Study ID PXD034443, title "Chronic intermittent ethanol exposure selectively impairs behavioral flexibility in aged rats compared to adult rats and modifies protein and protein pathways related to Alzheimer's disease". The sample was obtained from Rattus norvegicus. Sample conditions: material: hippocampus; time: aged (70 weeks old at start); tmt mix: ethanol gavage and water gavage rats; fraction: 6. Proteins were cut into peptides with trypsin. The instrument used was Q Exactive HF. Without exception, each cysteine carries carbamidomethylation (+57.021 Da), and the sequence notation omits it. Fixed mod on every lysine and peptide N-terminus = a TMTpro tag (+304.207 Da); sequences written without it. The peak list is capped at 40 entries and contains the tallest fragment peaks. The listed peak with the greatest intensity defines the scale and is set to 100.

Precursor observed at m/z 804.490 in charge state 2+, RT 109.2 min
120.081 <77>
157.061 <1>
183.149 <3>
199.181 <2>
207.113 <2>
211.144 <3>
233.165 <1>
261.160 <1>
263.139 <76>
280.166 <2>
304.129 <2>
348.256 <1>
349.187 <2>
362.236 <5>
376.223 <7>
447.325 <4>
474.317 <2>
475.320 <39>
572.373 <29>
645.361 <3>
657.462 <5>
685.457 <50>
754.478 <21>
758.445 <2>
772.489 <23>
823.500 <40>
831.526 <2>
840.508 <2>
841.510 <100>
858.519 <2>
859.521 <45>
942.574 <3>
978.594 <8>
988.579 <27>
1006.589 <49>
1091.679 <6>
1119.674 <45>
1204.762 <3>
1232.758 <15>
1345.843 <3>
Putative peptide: GLPLSSFLILPF (prob. 0.99)
Modifications: only the fixed ones
Molecular formula: C74[13C]7H127N13[15N]2O18
Calculated monoisotopic mass: 1606.9659 Da
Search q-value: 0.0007
Species: Rattus norvegicus
Measured neutral mass: 1606.965 Da
Specificity: one end was not made by the enzyme
Stretches of unproven order: P11-F12
Fragment assignments: 120.081 = immonium F, 183.149 = int(LP-CO), 211.144 = int(LP), 233.165 = int(FL-CO), 261.160 = int(FL), 263.139 = y2, 362.236 = b1, 376.223 = y3, 447.325 = a2, 475.320 = b2, 572.373 = b3, 645.361 = int(PLSSFL), 657.462 = a4, 685.457 = b4, 754.478 = b5-H2O, 772.489 = b5, 831.526 = a6, 841.510 = b6-H2O, 859.521 = b6, 978.594 = a7, 988.579 = b7-H2O, 1006.589 = b7, 1091.679 = a8, 1119.674 = b8, 1204.762 = a9, 1232.758 = b9, 1345.843 = b10